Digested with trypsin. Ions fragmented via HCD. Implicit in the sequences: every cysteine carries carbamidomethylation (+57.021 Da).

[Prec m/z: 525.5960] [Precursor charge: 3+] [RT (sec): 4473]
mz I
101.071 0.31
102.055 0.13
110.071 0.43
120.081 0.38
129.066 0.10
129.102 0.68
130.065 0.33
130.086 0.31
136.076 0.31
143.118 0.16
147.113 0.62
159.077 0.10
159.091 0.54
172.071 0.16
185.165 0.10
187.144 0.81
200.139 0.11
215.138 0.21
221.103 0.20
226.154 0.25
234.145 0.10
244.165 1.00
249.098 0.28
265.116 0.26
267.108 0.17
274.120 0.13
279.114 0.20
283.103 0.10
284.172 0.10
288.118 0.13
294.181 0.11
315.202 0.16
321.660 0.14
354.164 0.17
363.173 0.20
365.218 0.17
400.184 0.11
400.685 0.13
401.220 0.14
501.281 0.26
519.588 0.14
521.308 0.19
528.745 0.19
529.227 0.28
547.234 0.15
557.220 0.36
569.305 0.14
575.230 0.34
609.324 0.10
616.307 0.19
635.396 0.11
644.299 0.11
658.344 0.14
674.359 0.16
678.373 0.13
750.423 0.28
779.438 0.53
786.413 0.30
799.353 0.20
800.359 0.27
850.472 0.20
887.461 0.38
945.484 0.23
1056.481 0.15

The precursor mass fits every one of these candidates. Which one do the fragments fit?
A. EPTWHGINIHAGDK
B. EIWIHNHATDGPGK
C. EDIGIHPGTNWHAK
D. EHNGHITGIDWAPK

EHNGHITGIDWAPK, listed as D.

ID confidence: secure
Peaks accounted for:
147.113 y(1)
244.165 y(2)
315.202 y(3)
501.281 y(4)
616.307 y(5)
786.413 y(7)
887.461 y(8)
569.305 y(10)^2
267.108 b(2)
575.230 b(5)
288.118 b(5)^2
129.102 y(1)-H2O
130.086 y(1)-NH3
226.154 y(2)-H2O
249.098 b(2)-H2O
557.220 b(5)-H2O
279.114 b(5)-H2O^2
1056.481 b(10)-H2O
528.745 b(10)-H2O^2
102.055 a(1)
547.234 a(5)
519.588 parent-H2O^3
159.077 internal-TG
172.071 internal-NG
187.144 internal-IT-CO
215.138 internal-IT
110.071 H immonium
159.091 W immonium